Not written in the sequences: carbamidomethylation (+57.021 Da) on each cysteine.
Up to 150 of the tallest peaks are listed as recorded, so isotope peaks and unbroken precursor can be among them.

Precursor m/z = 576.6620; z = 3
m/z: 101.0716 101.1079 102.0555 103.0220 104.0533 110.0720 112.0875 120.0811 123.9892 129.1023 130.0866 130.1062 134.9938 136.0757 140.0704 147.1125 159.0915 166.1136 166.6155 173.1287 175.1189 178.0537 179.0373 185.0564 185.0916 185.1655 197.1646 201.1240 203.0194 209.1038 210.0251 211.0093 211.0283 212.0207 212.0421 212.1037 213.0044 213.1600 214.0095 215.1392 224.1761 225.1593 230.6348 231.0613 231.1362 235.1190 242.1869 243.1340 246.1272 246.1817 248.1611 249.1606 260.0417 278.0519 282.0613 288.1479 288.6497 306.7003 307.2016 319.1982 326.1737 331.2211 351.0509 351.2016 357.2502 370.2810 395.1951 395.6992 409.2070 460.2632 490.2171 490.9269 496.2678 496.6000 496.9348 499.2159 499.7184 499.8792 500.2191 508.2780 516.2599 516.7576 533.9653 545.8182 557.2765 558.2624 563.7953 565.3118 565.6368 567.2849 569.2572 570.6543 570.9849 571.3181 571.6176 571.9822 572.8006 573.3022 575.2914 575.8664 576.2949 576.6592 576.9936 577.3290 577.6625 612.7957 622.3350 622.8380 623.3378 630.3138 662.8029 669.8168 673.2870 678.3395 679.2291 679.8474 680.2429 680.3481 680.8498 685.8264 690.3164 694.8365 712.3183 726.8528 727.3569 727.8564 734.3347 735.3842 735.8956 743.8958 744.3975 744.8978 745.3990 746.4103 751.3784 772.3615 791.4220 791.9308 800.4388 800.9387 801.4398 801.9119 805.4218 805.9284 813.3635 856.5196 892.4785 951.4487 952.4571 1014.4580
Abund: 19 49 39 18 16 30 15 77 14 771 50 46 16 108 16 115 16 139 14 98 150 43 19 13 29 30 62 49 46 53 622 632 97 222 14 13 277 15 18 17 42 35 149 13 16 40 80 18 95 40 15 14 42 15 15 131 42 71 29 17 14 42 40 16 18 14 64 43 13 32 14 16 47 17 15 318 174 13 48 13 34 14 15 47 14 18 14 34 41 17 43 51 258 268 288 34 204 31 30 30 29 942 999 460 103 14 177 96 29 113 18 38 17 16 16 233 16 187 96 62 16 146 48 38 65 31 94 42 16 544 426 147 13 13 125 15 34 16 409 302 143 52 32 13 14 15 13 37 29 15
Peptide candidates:
1. KLKDVLLQ[+0.9840]VDDERR (prob. 0.99)
PTMs: deamidation on Q8 | Molecular formula: C74H130N22O25 | Theoretical neutral mass: 1726.9577 Da | Precursor mass error: +3.7 ppm | Bond coverage: 12 of 13 | Source protein: Myosin-9 (MYH9, P35579) | Position in protein: 1843-1856 | Measured neutral mass: 1726.964 Da
Peak identities: a(1) (101.1079) | immonium E (102.0555) | immonium R-NH3 (112.0875) | y(2)++ (166.1136) | y(2)++ M+1 (166.6155) | y(1) (175.1189) | b(2)-H2O (224.1761) | b(2)-NH3 (225.1593) | y(3)++ (230.6348) | y(3)++ M+1 (231.1362) | b(2) (242.1869) | y(4)++ (288.1479) | y(4)++ M+1 (288.6497) | y(2) (331.2211) | b(3) (370.2810) | y(6)++ (395.1951) | y(6)++ M+1 (395.6992) | y(3) (460.2632) | y(12)+++ (496.2678) | y(12)+++ M+1 (496.6000) | y(12)+++ M+2 (496.9348) | y(8)++ (516.2599) | y(8)++ M+1 (516.7576) | y(13)+++ (533.9653) | y(4)-H2O (557.2765) | y(4)-NH3 (558.2624) | y(9)-H2O++ (563.7953) | precursor-H2O+++ (570.6543) | precursor-NH3+++ (570.9849) | precursor-NH3+++ M+1 (571.3181) | y(9)++ (572.8006) | y(9)++ M+1 (573.3022) | precursor+++ (576.6592) | precursor+++ M+1 (576.9936) | precursor+++ M+2 (577.3290) | precursor+++ M+3 (577.6625) | y(10)++ (622.3350) | y(10)++ M+1 (622.8380) | y(10)++ M+2 (623.3378) | y(5)-NH3 (673.2870) | y(11)++ (679.8474) | y(11)++ M+1 (680.3481) | y(11)++ M+2 (680.8498) | y(5) (690.3164) | y(12)-NH3++ (735.3842) | y(12)++ (743.8958) | y(12)++ M+1 (744.3975) | y(12)++ M+2 (744.8978) | y(12)++ M+3 (745.3990) | y(6)-NH3 (772.3615) | y(13)++ (800.4388) | y(13)++ M+1 (800.9387) | y(13)++ M+2 (801.4398)

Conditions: This sample is of Homo sapiens origin. Proteolysis was carried out with trypsin. The fragments were produced by HCD.